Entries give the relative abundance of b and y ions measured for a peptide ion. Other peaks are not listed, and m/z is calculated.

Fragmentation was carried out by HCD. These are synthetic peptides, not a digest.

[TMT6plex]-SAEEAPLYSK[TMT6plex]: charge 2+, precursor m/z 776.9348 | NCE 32
317.202 21 "b1",
376.276 25 "y1",
388.239 16 "b2",
463.308 35 "y2",
517.282 36 "b3",
626.371 27 "y3",
646.325 70 "b4",
717.362 87 "b5",
739.455 8 "y4",
814.414 7 "b6",
836.508 100 "y5",
907.545 32 "y6",
927.498 23 "b7",
1036.588 18 "y7",
1090.562 18 "b8",
1165.630 10 "y8",
1177.594 6 "b9",
1236.667 14 "y9"

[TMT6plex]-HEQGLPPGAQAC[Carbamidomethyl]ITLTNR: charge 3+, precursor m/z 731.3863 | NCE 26
341.180 10 "b4^2+",
390.210 2 "y3",
397.722 11 "b5^2+",
446.248 5 "b6^2+",
496.272 1 "b2",
503.294 2 "y4",
523.285 1 "b8^2+",
558.804 2 "b9^2+",
604.341 7 "y5",
622.833 5 "b10^2+",
624.330 1 "b3",
651.335 3 "y12^2+",
658.351 5 "b11^2+",
681.352 6 "b4",
699.862 100 "y13^2+",
717.425 4 "y6",
738.367 3 "b12^2+",
794.436 53 "b5",
877.456 7 "y7",
948.493 7 "y8",
1076.552 3 "y9",
1116.600 2 "b9",
1204.610 1 "y11",
1301.663 6 "y12",
1398.716 2 "y13"

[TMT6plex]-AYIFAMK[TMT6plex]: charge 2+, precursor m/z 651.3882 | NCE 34
301.207 87 "b1",
376.276 81 "y1",
464.271 99 "b2",
507.316 44 "y2",
577.355 82 "b3",
578.353 80 "y3",
724.423 46 "b4",
725.422 100 "y4",
795.460 45 "b5",
838.506 40 "y5",
926.501 16 "b6",
1001.569 39 "y6"

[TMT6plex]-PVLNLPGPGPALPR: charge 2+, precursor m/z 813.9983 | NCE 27
175.119 5 "y1",
272.172 23 "y2",
385.256 4 "y3",
426.291 39 "b2",
539.375 38 "b3",
553.346 4 "y5",
653.418 41 "b4",
707.420 8 "y7",
764.441 5 "y8",
766.502 93 "b5",
861.494 100 "y9",
974.578 14 "y10",
1074.651 4 "b9",
1088.621 19 "y11",
1201.705 15 "y12",
1242.741 4 "b11",
1355.825 7 "b12"

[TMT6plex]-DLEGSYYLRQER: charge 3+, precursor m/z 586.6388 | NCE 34
175.119 100 "y1",
294.664 7 "y4^2+",
304.162 7 "y2",
345.197 36 "b1",
351.206 7 "y5^2+",
432.220 29 "y3",
432.738 11 "y6^2+",
458.281 32 "b2",
514.270 7 "y7^2+",
588.321 18 "y4",
644.345 43 "b4",
650.818 11 "y10^2+",
663.848 14 "b9^2+",
701.405 4 "y5",
707.360 82 "y11^2+",
727.878 11 "b10^2+",
731.377 89 "b5",
792.399 82 "b11^2+",
894.441 43 "b6",
1057.504 18 "b7"

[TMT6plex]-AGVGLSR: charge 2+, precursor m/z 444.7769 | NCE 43
175.119 90 "y1",
262.151 6 "y2",
301.207 16 "b1",
358.229 30 "b2",
375.235 3 "y3",
432.257 7 "y4",
457.297 27 "b3",
514.319 100 "b4",
531.325 4 "y5",
588.346 16 "y6",
627.403 19 "b5"